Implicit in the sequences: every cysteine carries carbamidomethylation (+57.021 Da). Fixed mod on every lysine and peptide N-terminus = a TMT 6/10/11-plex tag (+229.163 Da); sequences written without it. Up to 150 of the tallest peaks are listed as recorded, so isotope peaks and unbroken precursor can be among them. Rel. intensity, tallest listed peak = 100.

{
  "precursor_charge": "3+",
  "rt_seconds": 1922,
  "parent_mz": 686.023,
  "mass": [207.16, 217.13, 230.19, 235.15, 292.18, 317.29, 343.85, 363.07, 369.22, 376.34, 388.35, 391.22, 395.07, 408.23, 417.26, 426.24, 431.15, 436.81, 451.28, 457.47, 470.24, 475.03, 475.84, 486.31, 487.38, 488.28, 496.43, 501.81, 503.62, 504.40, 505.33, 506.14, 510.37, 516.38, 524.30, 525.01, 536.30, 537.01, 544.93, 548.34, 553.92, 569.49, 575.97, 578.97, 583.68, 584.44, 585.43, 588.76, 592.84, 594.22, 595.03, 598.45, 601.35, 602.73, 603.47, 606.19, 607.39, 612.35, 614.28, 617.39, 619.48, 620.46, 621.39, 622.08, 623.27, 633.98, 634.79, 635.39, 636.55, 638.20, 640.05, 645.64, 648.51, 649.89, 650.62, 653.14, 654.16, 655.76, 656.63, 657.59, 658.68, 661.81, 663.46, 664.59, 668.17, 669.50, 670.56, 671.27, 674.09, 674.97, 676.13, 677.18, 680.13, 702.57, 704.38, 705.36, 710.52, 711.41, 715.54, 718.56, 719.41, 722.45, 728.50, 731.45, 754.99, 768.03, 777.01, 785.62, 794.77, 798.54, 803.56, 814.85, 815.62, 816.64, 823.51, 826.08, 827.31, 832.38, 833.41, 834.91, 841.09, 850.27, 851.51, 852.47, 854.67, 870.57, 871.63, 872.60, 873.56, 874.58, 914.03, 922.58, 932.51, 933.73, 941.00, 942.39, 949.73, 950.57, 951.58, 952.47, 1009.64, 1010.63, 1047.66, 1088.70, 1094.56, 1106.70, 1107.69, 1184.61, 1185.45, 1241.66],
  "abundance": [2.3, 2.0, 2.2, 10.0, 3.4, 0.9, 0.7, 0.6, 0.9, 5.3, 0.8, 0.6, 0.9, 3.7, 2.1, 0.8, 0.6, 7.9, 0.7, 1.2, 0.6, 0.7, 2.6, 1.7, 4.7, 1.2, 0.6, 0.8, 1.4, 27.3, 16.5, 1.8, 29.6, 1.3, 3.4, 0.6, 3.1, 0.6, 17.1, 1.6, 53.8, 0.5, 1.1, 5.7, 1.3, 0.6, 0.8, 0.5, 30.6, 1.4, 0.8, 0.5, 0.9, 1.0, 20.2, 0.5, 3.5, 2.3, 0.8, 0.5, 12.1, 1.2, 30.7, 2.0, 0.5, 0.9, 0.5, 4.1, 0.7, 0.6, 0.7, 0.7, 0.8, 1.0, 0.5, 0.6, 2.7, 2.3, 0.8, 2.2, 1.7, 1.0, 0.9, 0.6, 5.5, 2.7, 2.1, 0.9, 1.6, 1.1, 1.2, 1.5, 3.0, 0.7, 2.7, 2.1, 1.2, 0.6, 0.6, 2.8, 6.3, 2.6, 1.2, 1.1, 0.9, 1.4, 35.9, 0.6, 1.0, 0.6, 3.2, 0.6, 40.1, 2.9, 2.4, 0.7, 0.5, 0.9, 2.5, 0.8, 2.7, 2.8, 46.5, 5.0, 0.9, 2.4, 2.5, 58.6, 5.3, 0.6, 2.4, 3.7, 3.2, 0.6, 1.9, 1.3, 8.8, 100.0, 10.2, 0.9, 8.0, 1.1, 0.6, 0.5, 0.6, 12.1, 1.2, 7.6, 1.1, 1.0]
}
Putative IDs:
  SACSSEVPHGPVDQK | confident, 99%
Modified residues: only the fixed ones; Molecular formula: C81[13C]8H144N22[15N]2O29S; Intensity explained: 75%; Backbone bonds with an ion: 12 of 14; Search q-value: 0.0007; Protein match: BAG family molecular chaperone regulator 2 (BAG2, O95816); Organism: Homo sapiens; Neutral mass: 2055.047 Da; Specificity: one end was not made by the enzyme; Order not fixed by the main ion series: A2-S4
Peak assignments:
| m/z | ion |
|---|---|
| 376.34 | y1 |
| 436.81 | y6^2 |
| 475.84 | b7^2 |
| 487.38 | y2-17 |
| 488.28 | y2-17 13C |
| 504.40 | y2 |
| 524.30 | b8^2 |
| 544.93 | y8-18^2 |
| 553.92 | y8^2 |
| 592.84 | b9^2 |
| 603.47 | y9^2 |
| 607.39 | a4 |
| 612.35 | b10-18^2 |
| 619.48 | y3 |
| 620.46 | y3 13C |
| 621.39 | b10^2 |
| 635.39 | b4 |
| 636.55 | b4 13C |
| 668.17 | y10^2 |
| 704.38 | b5-18 |
| 718.56 | y4 |
| 719.41 | b12^2 |
| 722.45 | b5 |
| 777.01 | b13^2 |
| 815.62 | y5 |
| 816.64 | y5 13C |
| 823.51 | a6 |
| 833.41 | b6-18 |
| 841.09 | b14^2 |
| 851.51 | b6 |
| 852.47 | b6 13C |
| 870.57 | y14^2 |
| 872.60 | y6 |
| 873.56 | y6 13C |
| 932.51 | b7-18 |
| 950.57 | b7 |
| 951.58 | b7 13C |
| 1009.64 | y7 |
| 1010.63 | y7 13C |
| 1106.70 | y8 |
| 1107.69 | y8 13C |
| 1184.61 | b9 |
| 1185.45 | b9 13C |

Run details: Sample organism: Homo sapiens. The sample: run type: fraction series; strain: Jurkat; material: cells; health: T-cell acute lymphoblastic leukemia cell line; time: 4 hours; tmt channels: vehicle (DMSO) x3, ALV1 1 µM, ALV2 1 µM; fraction: 13. The protease here was trypsin. Precursors were fragmented using CID; instrument: Orbitrap Fusion Lumos. Fragment m/z values are accurate only to about 0.5.